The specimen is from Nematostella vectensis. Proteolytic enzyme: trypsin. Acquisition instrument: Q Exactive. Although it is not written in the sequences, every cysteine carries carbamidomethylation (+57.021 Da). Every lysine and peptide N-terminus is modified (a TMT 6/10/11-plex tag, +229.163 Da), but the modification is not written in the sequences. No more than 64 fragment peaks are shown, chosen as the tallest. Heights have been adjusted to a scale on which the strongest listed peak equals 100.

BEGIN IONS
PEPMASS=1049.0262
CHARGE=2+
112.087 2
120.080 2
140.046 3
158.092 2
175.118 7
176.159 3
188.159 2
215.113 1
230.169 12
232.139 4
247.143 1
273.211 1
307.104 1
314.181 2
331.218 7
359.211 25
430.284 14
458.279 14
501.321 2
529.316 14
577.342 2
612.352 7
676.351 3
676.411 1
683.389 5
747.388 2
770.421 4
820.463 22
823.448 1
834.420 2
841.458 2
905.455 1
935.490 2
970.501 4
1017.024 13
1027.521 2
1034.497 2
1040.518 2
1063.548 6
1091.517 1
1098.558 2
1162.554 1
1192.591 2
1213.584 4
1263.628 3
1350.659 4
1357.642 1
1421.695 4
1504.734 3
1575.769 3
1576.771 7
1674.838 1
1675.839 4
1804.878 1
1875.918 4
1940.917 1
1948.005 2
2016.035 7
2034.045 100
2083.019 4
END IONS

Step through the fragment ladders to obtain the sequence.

Precursor m/z 1049.0262, charge 2+, neutral mass 2096.038 Da.

y ions read from the C-terminal end; the starting point is water plus a proton (19.018):
y1 175.118: +156.100 = R
y2 232.139: +57.021 = G
y? 577.342: +345.203 = a gap that this step does not resolve
y? 676.411: +99.069 = V
y? 820.463: +144.052 = a gap that could be G + S
y? 935.490: +115.027 = D
y? 1063.548: +128.058 = a gap that could be Q, or A + G
y? 1192.591: +129.043 = E
y? 1263.628: +71.037 = A
y? 1350.659: +87.031 = S
y? 1421.695: +71.036 = A
MH+ exceeds the last y ion by 675.35, corresponding to a gap that this step does not resolve

Beginning at a proton (1.007), read the b ions from the N-terminus:
b1 359.211: +358.204 = E with the terminal +229.16
b2 458.279: +99.068 = V
b3 529.316: +71.037 = A
b4 676.351: +147.035 = M(+15.99)
b5 747.388: +71.037 = A
b6 834.420: +87.032 = S
b7 905.455: +71.035 = A
b8 1034.497: +129.042 = E
b9 1091.517: +57.020 = G
b10 1162.554: +71.037 = A

Together the steps give EVAM(+15.99)ASAEGAD<gap 144.052>V<gap 345.203>GR, with each open stretch written as its mass.

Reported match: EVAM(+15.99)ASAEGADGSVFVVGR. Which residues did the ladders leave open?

144.052 Da is GS, whose residues add up to 144.053.
345.203 Da is FVV, whose residues add up to 345.205.
Calculated mass 2096.041 Da; observed 2096.038 Da.

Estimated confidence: high, 99%
Labelled peaks: 112.09 [immonium R-NH3], 120.08 [immonium F], 158.09 [y1-NH3], 175.12 [y1], 215.11 [y2-NH3], 230.17 [tag ion], 232.14 [y2], 247.14 [internal VF], 314.18 [y3-NH3], 331.22 [a1], 359.21 [b1], 458.28 [b2], 501.32 [a3], 529.32 [b3], 577.34 [y5], 612.35 [b4-CH4SO], 676.35 [b4], 676.41 [y6], 683.39 [b5-CH4SO], 747.39 [b5], 770.42 [b6-CH4SO], 820.46 [y8], 834.42 [b6], 841.46 [b7-CH4SO], 905.46 [b7], 935.49 [y9], 970.50 [b8-CH4SO], 1017.02 [parent-CH4SO++], 1027.52 [b9-CH4SO], 1034.50 [b8], 1040.52 [parent-NH3++], 1063.55 [y11], 1091.52 [b9], 1098.56 [b10-CH4SO], 1162.55 [b10], 1192.59 [y12], 1213.58 [b11-CH4SO], 1263.63 [y13], 1350.66 [y14], 1357.64 [b13-CH4SO], 1421.70 [y15], 1504.73 [y16-CH4SO], 1575.77 [y17-CH4SO], 1674.84 [y18-CH4SO]